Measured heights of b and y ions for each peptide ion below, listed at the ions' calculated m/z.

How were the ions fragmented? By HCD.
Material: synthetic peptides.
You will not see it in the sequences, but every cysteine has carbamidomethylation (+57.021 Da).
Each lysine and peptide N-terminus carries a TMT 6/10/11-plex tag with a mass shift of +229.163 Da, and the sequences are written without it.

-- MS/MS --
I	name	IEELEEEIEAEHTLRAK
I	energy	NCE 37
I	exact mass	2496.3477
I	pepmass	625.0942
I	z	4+
m/z (Th)|relative abundance|Ion
318.873|2|y6^3
343.254|8|b1
358.753|2|y4^2
376.276|8|y1
385.566|2|y8^3
409.276|6|y5^2
428.580|1|y9^3
447.313|6|y2
466.275|2|y10^3
472.297|14|b2
477.806|23|y6^2
542.327|16|y7^2
577.846|55|y8^2
601.339|62|b3
642.367|100|y9^2
698.909|54|y10^2
714.424|44|b4
763.430|31|y11^2
817.546|2|y5
827.952|24|y12^2
843.466|39|b5
892.473|7|y13^2
954.605|1|y6
972.509|24|b6
1101.551|23|b7
1214.635|1|b8

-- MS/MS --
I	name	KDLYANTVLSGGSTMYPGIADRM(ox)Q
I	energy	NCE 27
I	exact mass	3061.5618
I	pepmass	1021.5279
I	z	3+
m/z (Th)|relative abundance|Ion
147.076|3|y1
294.112|1|y2
351.731|10|b2^2
408.273|2|b3^2
450.213|7|y3
452.221|16|y8^2
489.805|5|b4^2
525.323|5|b5^2
533.753|11|y9^2
565.240|6|y4
582.345|11|b6^2
632.869|43|b7^2
636.277|18|y5
682.403|90|b8^2
702.455|2|b2
738.945|100|b9^2
749.361|3|y6
750.334|4|y14^2
782.461|52|b10^2
793.851|4|y15^2
806.383|6|y7
810.972|17|b11^2
839.482|35|b12^2
850.393|5|y16^2
882.998|30|b13^2
903.435|98|y8
933.522|34|b14^2
978.602|3|b4
999.043|47|b15^2
1049.640|3|b5
1066.499|31|y9
1080.574|74|b16^2
1157.611|4|b18^2
1163.682|4|b6
1197.539|12|y10
1214.153|8|b19^2
1249.672|3|b20^2
1264.730|3|b7
1298.587|9|y11
1307.185|3|b21^2
1363.799|9|b8
1385.619|5|y12
1442.640|6|y13
1476.883|4|b9
1499.662|9|y14
1563.915|2|b10
1586.694|12|y15
1699.778|4|y16

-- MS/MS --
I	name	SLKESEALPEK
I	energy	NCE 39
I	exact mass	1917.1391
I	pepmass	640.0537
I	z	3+
m/z (Th)|relative abundance|Ion
301.689|21|y3^2
317.202|11|b1
376.276|35|y1
394.276|6|b3^2
430.286|4|b2
458.797|12|b4^2
502.313|7|b5^2
505.318|8|y2
566.834|50|b6^2
602.371|100|y3
658.895|20|b8^2
715.455|6|y4
744.937|2|y9^2
771.943|2|b10^2
786.492|4|y5
801.479|2|y10^2

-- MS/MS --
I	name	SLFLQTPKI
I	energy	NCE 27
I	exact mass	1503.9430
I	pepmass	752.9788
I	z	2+
m/z (Th)|relative abundance|Ion
317.202|28|b1
430.286|47|b2
577.355|47|b3
586.413|100|y3
687.460|99|y4
690.439|48|b4
815.519|43|y5
818.497|45|b5
919.545|43|b6
928.603|25|y6
1075.671|20|y7
1188.755|9|y8

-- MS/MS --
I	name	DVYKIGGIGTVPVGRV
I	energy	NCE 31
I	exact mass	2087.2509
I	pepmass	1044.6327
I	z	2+
m/z (Th)|relative abundance|Ion
345.197|14|b1
444.266|10|b2
527.330|32|y5
607.329|5|b3
626.398|5|y6
731.937|5|b10^2
741.472|5|y13^2
781.471|14|b11^2
784.468|10|y8
823.004|13|y14^2
872.538|100|y15^2
879.532|5|b13^2
954.573|8|y10
964.587|22|b4
986.093|20|b15^2
1011.595|33|y11
1077.671|18|b5
1124.679|16|y12
1191.714|5|b7
1304.798|6|b8
1462.867|5|b10
1481.937|6|y13
1561.935|12|b11

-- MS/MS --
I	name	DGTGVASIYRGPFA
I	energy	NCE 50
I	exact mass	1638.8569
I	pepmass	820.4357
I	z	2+
m/z (Th)|relative abundance|Ion
237.123|21|y2
334.176|15|y3
345.197|68|b1
391.198|6|y4
402.219|27|b2
503.266|29|b3
547.299|8|y5
560.288|100|b4
659.356|66|b5
710.362|4|y6
730.393|50|b6
817.425|38|b7
930.509|3|b8
1137.605|3|y11
1295.674|4|y13

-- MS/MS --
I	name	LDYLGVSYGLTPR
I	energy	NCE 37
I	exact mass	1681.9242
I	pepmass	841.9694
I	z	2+
m/z (Th)|relative abundance|Ion
175.119|45|y1
272.172|100|y2
343.254|29|b1
373.219|3|y3
458.281|58|b2
543.325|5|y5
621.345|19|b3
734.429|15|b4
791.450|24|b5
793.420|10|y7
890.518|15|b6
892.489|3|y8
949.510|16|y9
977.551|11|b7
1062.594|10|y10
1140.614|3|b8
1197.635|13|b9
1225.658|32|y11
1310.719|5|b10
1340.684|18|y12
1411.767|2|b11

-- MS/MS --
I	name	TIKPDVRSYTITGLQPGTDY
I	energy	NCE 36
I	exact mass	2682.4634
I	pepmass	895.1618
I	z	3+
m/z (Th)|relative abundance|Ion
182.081|16|y1
297.108|27|y2
331.218|12|b1
398.156|8|y3
401.284|5|b3^2
444.302|9|b2
455.177|5|y4
507.323|32|b5^2
552.230|100|y5
634.908|3|b7^2
678.424|1|b8^2
759.956|2|b9^2
801.560|11|b3
810.480|6|b10^2
867.022|6|b11^2
917.546|7|b12^2
946.056|46|b13^2
1002.598|34|b14^2
1013.640|27|b5
1066.628|39|b15^2
1143.665|1|b17^2

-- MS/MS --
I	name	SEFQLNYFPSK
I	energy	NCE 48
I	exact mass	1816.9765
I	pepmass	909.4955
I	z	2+
m/z (Th)|relative abundance|Ion
317.202|45|b1
376.276|27|y1
446.245|100|b2
463.308|13|y2
560.361|35|y3
593.313|49|b3
707.429|5|y4
721.372|60|b4
834.456|14|b5
948.499|15|b6

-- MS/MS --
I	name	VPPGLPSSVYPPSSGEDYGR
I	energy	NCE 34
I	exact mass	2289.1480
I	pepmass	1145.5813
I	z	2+
m/z (Th)|relative abundance|Ion
175.119|3|y1
329.239|81|b1
395.204|32|y3
426.291|6|b2
510.231|5|y4
532.736|2|y10^2
580.366|3|b4
693.450|12|b5
696.295|2|y6
932.939|4|y18^2
967.412|6|y9
981.466|100|y19^2
1063.635|2|b9
1064.464|30|y10
1226.698|5|b10
1326.596|3|y12
1413.628|3|y13
1500.660|2|y14
1597.713|18|y15
1767.818|3|y17
1961.924|5|y19

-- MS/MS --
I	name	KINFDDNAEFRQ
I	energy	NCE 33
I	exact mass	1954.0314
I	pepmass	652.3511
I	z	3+
m/z (Th)|relative abundance|Ion
147.076|14|y1
294.218|19|b1^2
303.178|3|y2
350.760|18|b2^2
407.781|35|b3^2
450.246|75|y3
481.315|13|b4^2
538.829|67|b5^2
579.289|6|y4
587.428|4|b1
596.342|97|b6^2
650.326|9|y5
653.364|46|b7^2
688.882|42|b8^2
753.404|100|b9^2
764.369|37|y6
814.555|2|b3
826.938|15|b10^2
879.396|24|y7
994.422|8|y8
1255.534|7|y10
1368.618|3|y11